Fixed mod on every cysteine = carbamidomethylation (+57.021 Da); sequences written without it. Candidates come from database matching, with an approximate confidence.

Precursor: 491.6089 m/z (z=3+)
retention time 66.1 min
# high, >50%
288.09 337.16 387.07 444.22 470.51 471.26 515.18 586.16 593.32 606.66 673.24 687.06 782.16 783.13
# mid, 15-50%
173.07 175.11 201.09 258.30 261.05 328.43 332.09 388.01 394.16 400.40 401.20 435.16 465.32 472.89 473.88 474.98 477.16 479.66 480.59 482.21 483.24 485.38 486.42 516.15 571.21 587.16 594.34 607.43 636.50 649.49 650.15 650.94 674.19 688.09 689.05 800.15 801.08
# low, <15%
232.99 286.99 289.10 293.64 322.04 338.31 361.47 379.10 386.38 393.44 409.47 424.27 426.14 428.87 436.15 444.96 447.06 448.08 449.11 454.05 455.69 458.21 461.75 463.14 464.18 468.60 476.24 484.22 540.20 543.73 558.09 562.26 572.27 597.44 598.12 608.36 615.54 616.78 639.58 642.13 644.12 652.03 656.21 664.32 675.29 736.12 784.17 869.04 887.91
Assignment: LFAPEEISAQVLR, almost certain
PTMs: none
Formula: C67H109N17O20
Cleavages seen: 9 of 12
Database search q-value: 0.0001
Neutral mass: 1471.805 Da
Residues whose order the peaks leave open: L1-F2, P4-E5, L12-R13
Fragment ions: 232.99 a2; 261.05 b2; 288.09 y2; 332.09 b3; 337.16 y6++; 387.07 y3; 388.01 y3 isotope; 400.40 b7++; 444.22 b8++; 458.21 y8++; 479.66 b9++; 485.38 precursor-H2O+++; 515.18 y4; 516.15 y4 isotope; 543.73 b10++; 558.09 b5; 571.21 y10++; 586.16 y5; 587.16 y5 isotope; 593.32 b11++; 606.66 y11++; 673.24 y6; 674.19 y6 isotope; 687.06 b6; 688.09 b6 isotope; 800.15 b7; 801.08 b7 isotope

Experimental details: Enzyme used for proteolysis: trypsin. Fragment ions were generated by CID. Low-resolution MS/MS; allow 0.5 m/z on fragment masses.